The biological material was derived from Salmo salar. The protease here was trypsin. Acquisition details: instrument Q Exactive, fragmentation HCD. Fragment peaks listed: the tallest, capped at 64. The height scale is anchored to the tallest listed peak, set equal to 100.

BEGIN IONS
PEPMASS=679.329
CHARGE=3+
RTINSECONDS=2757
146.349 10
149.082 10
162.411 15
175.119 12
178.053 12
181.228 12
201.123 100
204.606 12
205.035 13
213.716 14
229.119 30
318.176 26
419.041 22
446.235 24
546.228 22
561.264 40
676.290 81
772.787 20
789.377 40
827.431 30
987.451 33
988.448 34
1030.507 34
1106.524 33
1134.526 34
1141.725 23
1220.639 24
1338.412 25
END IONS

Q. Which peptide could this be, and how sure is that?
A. DLLVRDDC[Carbamidomethyl]FILDN[Deamidated]GANGK [almost certain]

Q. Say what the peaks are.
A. a2 at 201.123 | b2 at 229.119 | y3 at 318.176 | y5 at 446.235 | y6 at 561.264 | y7 at 676.290 | y8 at 789.377 | b7 at 827.431 | b8 at 987.451 | b8+i at 988.448 | b9 at 1134.526

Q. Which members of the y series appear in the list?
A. y3, y5, y6, y7 and y8.

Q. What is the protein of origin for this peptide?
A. Macrophage-capping protein (LOC106608675, A0A1S3SD32), residues 288 to 305.